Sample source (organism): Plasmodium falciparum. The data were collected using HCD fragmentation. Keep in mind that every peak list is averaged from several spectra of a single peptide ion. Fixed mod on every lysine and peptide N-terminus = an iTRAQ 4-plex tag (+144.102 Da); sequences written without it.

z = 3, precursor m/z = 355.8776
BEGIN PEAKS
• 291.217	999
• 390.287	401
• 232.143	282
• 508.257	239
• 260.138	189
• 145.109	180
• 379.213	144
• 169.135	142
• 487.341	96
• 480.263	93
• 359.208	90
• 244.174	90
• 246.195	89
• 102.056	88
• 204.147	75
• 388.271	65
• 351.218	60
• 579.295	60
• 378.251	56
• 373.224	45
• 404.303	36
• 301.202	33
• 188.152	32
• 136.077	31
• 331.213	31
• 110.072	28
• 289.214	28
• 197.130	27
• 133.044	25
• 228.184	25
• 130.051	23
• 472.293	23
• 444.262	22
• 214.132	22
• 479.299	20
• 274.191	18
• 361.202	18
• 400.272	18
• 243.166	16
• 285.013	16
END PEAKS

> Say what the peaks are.
imm(E) at 102.056, whole tag at 145.109, int(PV-CO) at 169.135, int(PV) at 197.130, a1 at 204.147, b1 at 232.143, y3++ at 244.174, y1-NH3 at 274.191, y1 at 291.217, a2 at 351.218, b2-H2O at 361.202, b2 at 379.213, y2 at 390.287, a3 at 480.263, y3 at 487.341, b3 at 508.257, b4 at 579.295

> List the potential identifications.
* SFEAPVK, probability 99%

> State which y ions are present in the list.
y1, y2 and y3.

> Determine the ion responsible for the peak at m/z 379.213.
m/z 379.213: b2, the first 2 residues (SF), charge 1+.